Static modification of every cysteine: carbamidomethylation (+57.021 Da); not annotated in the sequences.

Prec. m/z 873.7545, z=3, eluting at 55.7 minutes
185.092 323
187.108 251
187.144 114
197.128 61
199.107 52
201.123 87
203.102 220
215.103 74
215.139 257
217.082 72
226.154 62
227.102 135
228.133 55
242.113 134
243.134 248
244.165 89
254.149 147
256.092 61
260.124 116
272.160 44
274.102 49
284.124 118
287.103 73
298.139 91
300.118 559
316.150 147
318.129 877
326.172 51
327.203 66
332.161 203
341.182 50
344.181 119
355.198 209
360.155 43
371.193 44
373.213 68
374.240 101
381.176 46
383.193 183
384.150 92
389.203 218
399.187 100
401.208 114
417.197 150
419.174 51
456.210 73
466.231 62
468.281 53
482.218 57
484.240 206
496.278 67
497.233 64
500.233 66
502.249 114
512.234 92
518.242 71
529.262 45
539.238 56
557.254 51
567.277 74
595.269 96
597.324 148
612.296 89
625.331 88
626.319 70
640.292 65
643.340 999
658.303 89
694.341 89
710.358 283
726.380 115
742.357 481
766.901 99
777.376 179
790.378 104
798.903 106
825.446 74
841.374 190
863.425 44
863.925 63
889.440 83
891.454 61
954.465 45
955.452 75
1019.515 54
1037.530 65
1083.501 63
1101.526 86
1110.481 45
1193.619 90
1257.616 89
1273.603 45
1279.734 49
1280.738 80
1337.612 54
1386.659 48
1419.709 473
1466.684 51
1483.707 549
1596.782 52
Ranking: unidentified
Neutral mass: 2618.242 Da

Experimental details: The sample originates from Escherichia coli. Protein digestion was performed with trypsin. Instrument: Q Exactive, HCD.